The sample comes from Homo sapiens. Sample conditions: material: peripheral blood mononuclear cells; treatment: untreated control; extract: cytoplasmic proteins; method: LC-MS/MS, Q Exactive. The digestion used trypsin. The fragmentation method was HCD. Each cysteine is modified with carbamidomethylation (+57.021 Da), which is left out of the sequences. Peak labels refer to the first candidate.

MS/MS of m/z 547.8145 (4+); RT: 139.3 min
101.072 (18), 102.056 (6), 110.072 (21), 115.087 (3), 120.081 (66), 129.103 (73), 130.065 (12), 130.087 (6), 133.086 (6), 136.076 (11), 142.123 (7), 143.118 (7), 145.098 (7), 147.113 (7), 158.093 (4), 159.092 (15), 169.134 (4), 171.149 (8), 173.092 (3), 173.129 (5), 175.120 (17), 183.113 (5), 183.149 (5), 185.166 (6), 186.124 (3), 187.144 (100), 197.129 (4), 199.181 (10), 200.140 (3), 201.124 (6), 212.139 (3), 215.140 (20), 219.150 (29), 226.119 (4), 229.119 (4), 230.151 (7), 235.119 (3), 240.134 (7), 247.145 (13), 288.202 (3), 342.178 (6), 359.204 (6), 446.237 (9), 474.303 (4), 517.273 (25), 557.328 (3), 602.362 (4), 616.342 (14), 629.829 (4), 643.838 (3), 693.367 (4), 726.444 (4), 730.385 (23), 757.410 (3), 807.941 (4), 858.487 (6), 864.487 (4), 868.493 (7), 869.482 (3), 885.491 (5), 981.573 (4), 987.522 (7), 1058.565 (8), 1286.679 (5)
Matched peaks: Imm-E 102.056, Imm-F 120.081, y1-NH3 158.093, y1 175.120, a2 187.144, b2-H2O 197.129, internal DL-CO 201.124, internal TK-H2O 212.139, b2 215.140, internal FV-CO 219.150, internal DL 229.119, internal TK 230.151, internal FV 247.145, y3-NH3 342.178, y3 359.204, y4 446.237, y5 517.273, b10-NH3(2+) 557.328, y6 616.342, y12(2+) 643.838, y13(2+) 693.367, y7 730.385, y15(2+) 807.941, y8 858.487, y16(2+) 864.487, y9 987.522, y10 1058.565, y12 1286.679
Candidates, best first:
* TIFVLTKVDLAEKNVASPSR (prob. 0.99)
Molecular formula: C98H166N26O30
Error: +1.2 ppm
Share of listed intensity explained: 57%
Bond coverage: 14 of 19
Protein: Dynamin-like GTPase OPA1, mitochondrial (OPA1, O60313)
Residues: 462-481
Organism: Homo sapiens
Neutral mass: 2187.229 Da